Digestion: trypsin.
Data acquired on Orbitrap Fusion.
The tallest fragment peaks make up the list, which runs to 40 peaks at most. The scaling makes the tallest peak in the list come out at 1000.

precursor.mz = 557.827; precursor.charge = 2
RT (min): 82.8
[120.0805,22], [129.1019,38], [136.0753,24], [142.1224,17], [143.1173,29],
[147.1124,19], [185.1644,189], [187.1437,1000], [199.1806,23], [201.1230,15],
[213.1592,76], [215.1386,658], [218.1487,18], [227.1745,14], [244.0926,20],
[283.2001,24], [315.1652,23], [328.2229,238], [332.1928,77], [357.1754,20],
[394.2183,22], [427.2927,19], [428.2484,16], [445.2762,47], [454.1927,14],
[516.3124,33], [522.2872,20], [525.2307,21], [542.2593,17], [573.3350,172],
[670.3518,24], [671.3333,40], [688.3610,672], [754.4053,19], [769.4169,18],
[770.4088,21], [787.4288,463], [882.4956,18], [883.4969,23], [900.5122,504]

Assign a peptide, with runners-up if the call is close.
TILVN[Deamidated]GALNAK
Confidence in the match: secure, 99%

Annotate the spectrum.
129.10 (y1-H2O) | 147.11 (y1) | 185.16 (int(LV-CO)) | 187.14 (a2) | 199.18 (int(IL-CO)) | 201.12 (y2-NH3) | 213.16 (int(LV)) | 215.14 (b2) | 218.15 (y2) | 227.17 (int(IL)) | 244.09 (int(N[Deamidated]GA)) | 315.17 (y3-NH3) | 328.22 (b3) | 332.19 (y3) | 357.18 (int(N[Deamidated]GAL)) | 394.22 (y8(2+)) | 427.29 (b4) | 428.25 (y4-NH3) | 445.28 (y4) | 516.31 (y5) | 573.34 (y6) | 671.33 (y7-NH3) | 688.36 (y7) | 770.41 (y8-NH3) | 787.43 (y8) | 900.51 (y9)